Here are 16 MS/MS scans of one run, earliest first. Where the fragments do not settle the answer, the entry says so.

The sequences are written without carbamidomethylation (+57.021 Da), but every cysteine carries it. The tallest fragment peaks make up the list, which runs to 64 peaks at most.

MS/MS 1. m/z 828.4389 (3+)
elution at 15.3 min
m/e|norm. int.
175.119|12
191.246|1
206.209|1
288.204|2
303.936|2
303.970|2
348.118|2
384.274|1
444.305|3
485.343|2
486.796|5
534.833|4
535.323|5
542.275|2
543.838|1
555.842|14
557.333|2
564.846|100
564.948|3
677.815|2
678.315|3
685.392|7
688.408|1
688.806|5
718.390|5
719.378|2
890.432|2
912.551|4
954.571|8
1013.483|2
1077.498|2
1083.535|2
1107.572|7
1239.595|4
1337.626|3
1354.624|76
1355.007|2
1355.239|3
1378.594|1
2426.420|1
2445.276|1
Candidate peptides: unidentified

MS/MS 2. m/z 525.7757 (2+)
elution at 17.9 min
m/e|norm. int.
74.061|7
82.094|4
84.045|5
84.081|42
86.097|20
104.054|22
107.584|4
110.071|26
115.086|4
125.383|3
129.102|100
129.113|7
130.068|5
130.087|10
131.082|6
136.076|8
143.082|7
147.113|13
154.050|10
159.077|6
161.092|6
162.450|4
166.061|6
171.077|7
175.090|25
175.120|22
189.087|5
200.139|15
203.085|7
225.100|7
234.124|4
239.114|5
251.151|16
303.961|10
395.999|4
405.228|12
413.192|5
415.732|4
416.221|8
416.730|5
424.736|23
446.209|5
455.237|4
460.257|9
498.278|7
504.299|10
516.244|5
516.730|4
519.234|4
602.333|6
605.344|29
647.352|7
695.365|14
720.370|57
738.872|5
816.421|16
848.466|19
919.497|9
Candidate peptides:
1. MAKDTVMVR (confident)
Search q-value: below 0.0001; Taxon: Mus musculus
Assignments:
720.370	y6
84.081	imm K-NH3
605.344	y5
175.090	a2
424.736	y7²⁺
175.120	y1
104.054	imm M
848.466	y7
405.228	y3
504.299	y4
460.257	y8²⁺
919.497	y8
416.221	y7-NH3²⁺
203.085	b2
129.113	imm R
74.061	imm T
446.209	b4
415.732	y7-H2O²⁺

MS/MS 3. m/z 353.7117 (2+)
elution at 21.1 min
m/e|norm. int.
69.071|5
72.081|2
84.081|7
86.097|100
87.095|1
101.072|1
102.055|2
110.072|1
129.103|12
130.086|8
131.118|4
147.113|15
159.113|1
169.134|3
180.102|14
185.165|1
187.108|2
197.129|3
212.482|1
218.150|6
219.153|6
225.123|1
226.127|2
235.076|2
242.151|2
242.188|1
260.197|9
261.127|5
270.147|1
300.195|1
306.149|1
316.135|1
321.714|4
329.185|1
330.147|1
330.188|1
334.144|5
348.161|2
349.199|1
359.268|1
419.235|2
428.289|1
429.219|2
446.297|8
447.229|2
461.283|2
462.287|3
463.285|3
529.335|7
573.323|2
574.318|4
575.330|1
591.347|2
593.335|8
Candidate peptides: no reliable match

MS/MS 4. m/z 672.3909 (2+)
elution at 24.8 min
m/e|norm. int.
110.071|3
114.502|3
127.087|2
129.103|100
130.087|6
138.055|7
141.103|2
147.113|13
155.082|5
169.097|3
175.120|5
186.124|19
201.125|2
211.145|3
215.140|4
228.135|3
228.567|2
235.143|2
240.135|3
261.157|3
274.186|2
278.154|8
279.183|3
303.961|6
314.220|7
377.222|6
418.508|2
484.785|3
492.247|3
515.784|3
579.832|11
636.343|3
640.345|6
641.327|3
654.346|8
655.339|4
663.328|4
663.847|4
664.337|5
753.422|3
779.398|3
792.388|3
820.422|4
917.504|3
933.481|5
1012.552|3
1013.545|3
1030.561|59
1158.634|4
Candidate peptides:
1. GKKPLNTLDVMK (confident)
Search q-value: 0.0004; Taxon: Mus musculus
Assignments:
129.103	y1-H2O
1030.561	y9
186.124	b2
147.113	y1
579.832	y10²⁺
654.346	int. PLNTLD
278.154	y2
314.220	b3
130.087	y1-NH3
377.222	y3
820.422	y7
215.140	int. TL
1013.545	y9-NH3
1012.552	y9-H2O
228.135	int. LN
515.784	y9²⁺
169.097	b2-NH3
492.247	y4
211.145	int. PL

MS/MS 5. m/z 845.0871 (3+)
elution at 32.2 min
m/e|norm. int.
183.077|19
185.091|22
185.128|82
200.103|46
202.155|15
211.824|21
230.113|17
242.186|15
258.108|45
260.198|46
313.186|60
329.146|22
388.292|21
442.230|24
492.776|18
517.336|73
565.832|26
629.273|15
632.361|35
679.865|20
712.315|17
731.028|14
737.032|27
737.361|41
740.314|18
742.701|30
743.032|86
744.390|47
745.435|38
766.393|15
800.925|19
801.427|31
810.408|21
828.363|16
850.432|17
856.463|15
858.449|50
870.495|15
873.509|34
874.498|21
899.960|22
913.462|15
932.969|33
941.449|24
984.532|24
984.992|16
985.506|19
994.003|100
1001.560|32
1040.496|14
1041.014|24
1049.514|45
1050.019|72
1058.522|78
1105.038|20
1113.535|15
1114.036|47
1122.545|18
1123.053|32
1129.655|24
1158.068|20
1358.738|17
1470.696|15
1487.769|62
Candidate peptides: unidentified

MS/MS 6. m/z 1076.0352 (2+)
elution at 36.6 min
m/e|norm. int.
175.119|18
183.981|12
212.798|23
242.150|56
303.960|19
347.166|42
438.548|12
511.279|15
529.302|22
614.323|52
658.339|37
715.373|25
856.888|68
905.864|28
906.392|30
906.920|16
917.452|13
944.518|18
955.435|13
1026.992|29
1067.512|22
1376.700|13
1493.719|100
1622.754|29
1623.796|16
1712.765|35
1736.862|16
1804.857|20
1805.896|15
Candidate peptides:
1. GTEKLEPSNKYEISIDGDR (fairly confident)
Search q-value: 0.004; Taxon: Mus musculus
Assignments:
1493.719	y13
347.166	y3
658.339	b6
1622.754	y14
529.302	b5
175.119	y1

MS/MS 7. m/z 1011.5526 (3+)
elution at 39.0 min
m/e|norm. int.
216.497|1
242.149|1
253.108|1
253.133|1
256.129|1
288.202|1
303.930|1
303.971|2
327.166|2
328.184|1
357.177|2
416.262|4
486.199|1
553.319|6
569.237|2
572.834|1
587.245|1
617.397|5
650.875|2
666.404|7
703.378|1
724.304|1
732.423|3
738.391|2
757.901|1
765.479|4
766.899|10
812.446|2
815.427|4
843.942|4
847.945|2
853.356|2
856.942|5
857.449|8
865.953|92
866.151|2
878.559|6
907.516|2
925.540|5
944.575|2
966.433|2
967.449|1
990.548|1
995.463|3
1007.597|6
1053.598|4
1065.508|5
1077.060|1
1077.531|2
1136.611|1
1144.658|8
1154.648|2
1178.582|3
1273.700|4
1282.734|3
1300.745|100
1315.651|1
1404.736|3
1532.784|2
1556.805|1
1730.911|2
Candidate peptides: unknown

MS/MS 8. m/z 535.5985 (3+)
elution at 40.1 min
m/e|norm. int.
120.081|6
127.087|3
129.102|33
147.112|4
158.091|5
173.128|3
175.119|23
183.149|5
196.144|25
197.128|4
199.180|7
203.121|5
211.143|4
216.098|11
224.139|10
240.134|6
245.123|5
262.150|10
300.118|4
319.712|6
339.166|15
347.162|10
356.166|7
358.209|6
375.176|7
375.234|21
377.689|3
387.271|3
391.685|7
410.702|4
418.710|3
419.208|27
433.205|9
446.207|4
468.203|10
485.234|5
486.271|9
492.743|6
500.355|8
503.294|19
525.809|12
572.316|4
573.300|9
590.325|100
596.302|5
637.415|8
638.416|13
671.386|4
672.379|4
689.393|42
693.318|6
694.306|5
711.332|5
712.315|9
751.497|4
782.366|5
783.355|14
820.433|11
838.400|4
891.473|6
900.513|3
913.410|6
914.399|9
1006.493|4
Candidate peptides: unassigned

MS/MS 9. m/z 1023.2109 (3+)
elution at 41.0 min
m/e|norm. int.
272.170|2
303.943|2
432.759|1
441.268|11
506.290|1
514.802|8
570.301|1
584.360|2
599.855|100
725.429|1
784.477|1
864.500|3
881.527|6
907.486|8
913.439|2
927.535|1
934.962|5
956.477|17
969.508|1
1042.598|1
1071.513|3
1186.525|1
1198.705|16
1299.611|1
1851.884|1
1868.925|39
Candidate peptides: none found

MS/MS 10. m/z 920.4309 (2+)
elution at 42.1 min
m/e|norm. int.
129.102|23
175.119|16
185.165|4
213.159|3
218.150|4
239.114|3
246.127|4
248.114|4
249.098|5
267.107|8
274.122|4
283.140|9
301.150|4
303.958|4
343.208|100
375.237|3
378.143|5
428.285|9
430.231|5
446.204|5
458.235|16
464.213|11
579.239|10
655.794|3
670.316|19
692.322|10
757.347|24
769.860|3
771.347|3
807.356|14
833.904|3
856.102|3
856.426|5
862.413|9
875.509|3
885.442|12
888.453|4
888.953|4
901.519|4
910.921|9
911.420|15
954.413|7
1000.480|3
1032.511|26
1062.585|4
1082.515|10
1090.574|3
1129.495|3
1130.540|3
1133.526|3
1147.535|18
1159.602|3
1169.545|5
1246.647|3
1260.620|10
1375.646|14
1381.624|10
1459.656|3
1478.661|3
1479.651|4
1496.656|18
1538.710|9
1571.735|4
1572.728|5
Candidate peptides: no peptide assigned

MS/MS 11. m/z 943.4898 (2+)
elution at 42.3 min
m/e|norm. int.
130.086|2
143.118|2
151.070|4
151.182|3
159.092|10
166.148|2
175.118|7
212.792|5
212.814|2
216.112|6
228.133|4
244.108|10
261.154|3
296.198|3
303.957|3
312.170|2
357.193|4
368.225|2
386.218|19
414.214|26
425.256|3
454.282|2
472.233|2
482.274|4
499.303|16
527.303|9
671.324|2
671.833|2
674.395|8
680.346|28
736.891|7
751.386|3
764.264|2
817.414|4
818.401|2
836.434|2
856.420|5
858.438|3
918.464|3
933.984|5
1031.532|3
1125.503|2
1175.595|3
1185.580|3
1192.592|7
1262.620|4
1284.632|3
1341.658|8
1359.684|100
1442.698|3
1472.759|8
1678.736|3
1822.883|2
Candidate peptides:
1. GIGWIPSGSLEDEKNKR (confident)
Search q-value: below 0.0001; Taxon: Mus musculus
Assignments:
1359.684	y12
680.346	y12²⁺
414.214	b4
386.218	a4
499.303	a5
244.108	int. GW
159.092	imm W
527.303	b5
1472.759	y13
674.395	y5
736.891	y13²⁺
175.118	y1
216.112	int. GW-CO
856.420	b16²⁺
228.133	b3
1262.620	y11
357.193	int. IGW
1175.595	y10
858.438	y15²⁺
918.464	y7
1031.532	y8
143.118	a2
671.833	y12-NH3²⁺

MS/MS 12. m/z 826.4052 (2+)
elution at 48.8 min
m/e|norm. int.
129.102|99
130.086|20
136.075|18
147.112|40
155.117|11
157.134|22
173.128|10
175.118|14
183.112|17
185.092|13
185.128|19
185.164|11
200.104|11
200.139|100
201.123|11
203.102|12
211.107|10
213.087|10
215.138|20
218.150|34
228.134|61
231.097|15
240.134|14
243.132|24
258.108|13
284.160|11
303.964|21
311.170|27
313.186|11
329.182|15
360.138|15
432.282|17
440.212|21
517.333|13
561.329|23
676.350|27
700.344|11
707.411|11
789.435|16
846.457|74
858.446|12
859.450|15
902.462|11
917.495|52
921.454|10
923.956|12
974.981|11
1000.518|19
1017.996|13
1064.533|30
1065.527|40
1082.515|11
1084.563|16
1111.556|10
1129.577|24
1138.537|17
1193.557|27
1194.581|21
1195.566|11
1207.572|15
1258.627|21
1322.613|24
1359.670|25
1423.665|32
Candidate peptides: not identified
Some peaks fit a peptide that may have been co-isolated: NLTEEM[Oxidation]AGLDETIAK [z=2] - y1 147.112, y2 218.150, b2 228.134, b3 329.182, y4 432.282, y6 676.350, y7 789.435, y8 846.457, y9 917.495, y10 1064.533, y12 1322.613, y13 1423.665

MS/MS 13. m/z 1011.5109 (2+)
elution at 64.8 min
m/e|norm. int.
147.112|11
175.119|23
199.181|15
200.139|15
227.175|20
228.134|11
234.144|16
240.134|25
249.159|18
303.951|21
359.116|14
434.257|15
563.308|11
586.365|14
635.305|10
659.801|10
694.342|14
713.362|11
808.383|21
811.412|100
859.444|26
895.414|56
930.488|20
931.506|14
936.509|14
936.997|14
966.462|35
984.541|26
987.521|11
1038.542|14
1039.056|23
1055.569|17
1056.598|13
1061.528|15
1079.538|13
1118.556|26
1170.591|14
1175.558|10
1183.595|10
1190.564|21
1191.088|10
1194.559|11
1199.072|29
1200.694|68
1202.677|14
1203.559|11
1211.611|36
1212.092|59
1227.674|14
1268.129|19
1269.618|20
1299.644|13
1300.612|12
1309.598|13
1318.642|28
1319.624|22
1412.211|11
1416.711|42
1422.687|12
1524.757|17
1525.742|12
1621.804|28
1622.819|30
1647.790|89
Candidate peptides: no reliable match

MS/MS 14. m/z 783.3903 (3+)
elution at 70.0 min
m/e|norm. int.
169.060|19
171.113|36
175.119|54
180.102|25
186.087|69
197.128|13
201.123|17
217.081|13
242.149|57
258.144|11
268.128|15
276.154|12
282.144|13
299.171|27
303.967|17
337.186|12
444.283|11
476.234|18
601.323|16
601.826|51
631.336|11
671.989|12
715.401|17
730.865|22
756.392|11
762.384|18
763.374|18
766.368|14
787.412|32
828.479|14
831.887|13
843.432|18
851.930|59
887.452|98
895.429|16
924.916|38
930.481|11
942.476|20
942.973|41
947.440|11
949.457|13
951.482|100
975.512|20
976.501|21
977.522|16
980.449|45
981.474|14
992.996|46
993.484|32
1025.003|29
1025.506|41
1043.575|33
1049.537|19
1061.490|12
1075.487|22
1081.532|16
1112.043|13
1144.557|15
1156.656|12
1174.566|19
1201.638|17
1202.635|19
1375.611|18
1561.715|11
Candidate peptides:
1. ANLM[Oxidation]QAEIEELRASLEQTER selected as M+1 (fairly confident)
Assignments:
951.482	y16²⁺
887.452	y15²⁺
186.087	b2
851.930	y14²⁺
175.119	y1
601.826	y10²⁺
992.996	y17-CH4SO²⁺
942.973	y16-NH3²⁺
1025.506	y17²⁺+i
787.412	y13²⁺
1025.003	y17²⁺
299.171	b3
730.865	y12²⁺
942.476	y16-H2O²⁺
1202.635	y10
169.060	b2-NH3
1049.537	y18-CH4SO²⁺
843.432	b15²⁺
201.123	int. SL
1081.532	y18²⁺
282.144	b3-NH3

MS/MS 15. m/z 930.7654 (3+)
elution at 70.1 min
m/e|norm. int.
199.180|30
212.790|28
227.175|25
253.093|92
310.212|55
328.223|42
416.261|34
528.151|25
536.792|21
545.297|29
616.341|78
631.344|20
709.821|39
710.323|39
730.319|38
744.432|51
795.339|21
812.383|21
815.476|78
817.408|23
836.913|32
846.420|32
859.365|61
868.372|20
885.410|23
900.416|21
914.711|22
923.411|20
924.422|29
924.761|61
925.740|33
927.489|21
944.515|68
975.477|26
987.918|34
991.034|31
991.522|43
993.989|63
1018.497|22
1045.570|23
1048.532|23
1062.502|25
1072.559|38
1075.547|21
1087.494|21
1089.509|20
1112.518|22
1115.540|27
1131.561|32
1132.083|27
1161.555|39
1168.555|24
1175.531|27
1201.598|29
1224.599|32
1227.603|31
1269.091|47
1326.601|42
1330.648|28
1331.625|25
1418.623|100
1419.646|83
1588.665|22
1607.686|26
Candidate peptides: no confident match
Some peaks fit a peptide that may have been co-isolated: HDCDLLREQYEEEQEAKAELQR [z=3] - b2 253.093, y3 416.261, b4 528.151, y5 616.341, y6 744.432, y7 815.476, y8 944.515, b12 1588.665

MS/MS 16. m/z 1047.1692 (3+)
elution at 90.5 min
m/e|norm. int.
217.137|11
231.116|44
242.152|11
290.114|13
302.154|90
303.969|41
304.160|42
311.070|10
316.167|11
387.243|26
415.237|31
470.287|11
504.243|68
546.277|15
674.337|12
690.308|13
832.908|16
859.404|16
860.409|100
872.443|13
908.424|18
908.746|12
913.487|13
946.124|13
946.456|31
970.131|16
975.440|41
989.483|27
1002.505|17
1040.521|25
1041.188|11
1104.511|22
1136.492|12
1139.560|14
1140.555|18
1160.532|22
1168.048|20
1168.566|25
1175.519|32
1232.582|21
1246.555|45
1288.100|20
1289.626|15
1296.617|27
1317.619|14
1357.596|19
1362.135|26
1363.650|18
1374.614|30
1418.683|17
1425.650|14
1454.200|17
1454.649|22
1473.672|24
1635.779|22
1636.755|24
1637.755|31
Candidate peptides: no reliable match

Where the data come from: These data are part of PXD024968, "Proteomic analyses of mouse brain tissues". The sample is from Mus musculus. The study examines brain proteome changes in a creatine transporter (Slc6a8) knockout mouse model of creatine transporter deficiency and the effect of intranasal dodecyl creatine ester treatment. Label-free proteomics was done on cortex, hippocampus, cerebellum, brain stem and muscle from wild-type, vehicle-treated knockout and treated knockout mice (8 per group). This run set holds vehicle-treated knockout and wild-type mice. Protease: trypsin. For these measurements the instrument was Q Exactive HF and fragmentation was done by HCD.